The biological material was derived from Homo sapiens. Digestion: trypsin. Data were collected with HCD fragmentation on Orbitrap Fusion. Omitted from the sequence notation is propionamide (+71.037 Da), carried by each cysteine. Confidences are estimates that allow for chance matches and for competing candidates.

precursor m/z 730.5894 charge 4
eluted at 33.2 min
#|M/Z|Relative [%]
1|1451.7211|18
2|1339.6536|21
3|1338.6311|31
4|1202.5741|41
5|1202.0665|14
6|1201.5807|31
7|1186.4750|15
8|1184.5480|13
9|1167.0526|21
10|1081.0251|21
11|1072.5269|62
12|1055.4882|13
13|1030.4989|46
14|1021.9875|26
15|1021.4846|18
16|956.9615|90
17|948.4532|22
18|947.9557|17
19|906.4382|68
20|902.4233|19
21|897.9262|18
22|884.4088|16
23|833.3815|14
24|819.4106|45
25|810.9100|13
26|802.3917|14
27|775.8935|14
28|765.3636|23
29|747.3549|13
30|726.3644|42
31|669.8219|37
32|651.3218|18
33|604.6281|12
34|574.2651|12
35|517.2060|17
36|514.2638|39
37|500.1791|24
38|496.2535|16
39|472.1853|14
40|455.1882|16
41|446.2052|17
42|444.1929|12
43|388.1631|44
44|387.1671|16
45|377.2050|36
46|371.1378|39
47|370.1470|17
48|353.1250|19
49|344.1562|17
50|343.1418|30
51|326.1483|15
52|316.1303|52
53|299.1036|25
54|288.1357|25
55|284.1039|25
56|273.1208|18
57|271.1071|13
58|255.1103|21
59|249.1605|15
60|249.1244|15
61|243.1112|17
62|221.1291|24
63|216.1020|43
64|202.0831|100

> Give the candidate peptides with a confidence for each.
SNWEAGNTFTCSVLHEGLHNHHTEK (confidence 99%)

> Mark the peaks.
377.21 = y3, 514.26 = y4, 651.32 = y5, 765.36 = y6, 902.42 = y7, 1072.53 = y9, 1201.58 = y10, 1338.63 = y11, 669.82 = y11++, 1451.72 = y12, 726.36 = y12++, 775.89 = y13++, 819.41 = y14++, 906.44 = y15++, 604.63 = y15+++, 956.96 = y16++, 1030.50 = y17++, 1081.03 = y18++, 1202.07 = y21++, 202.08 = b2, 388.16 = b3, 517.21 = b4, 496.25 = y4-H2O, 249.12 = y4-NH3++, 747.35 = y6-H2O, 884.41 = y7-H2O, 1184.55 = y10-NH3, 810.91 = y14-NH3++, 897.93 = y15-NH3++, 947.96 = y16-H2O++, 948.45 = y16-NH3++, 1021.48 = y17-H2O++, 1021.99 = y17-NH3++, 370.15 = b3-H2O, 371.14 = b3-NH3, 500.18 = b4-NH3, 243.11 = internal-AGN, 255.11 = internal-GNT-H2O, 273.12 = internal-GNT, 288.14 = internal-WE-CO, 316.13 = internal-WE, 344.16 = internal-AGNT, 387.17 = internal-WEA, 444.19 = internal-WEAG, 1202.57 = y10 M+1